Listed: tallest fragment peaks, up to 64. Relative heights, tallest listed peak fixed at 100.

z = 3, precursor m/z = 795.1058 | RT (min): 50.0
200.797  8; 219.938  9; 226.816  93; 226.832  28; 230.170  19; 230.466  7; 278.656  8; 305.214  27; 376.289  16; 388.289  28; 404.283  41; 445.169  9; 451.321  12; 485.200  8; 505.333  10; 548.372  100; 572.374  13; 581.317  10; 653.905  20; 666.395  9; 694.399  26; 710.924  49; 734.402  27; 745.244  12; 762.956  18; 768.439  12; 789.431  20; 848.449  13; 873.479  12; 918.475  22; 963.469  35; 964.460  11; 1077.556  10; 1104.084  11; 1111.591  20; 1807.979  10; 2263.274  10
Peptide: (tmtpro)-VTNDNN(deam)NYYK(tmtpro)PK(tmtpro) - secure, 98%
Theoretical neutral mass: 2382.3001 Da | Explained intensity: 55% | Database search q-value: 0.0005 | Precursor neutral mass: 2382.296 Da
Fragment matches: tag ion 305.214, a1 376.289, b1 404.283, internal-TNDN 445.169, y1 451.321, b2 505.333, y2 548.372, y4++ 572.374, y5++ 653.905, y6++ 710.924, b4 734.402, y7++ 768.439, prec-NH3+++ 789.431, b5 848.449, internal-NYYK(tmtpro) 873.479, b10++ 918.475, b6 963.469

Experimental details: Protease for the digest: trypsin. Instrument used: Orbitrap Fusion Lumos.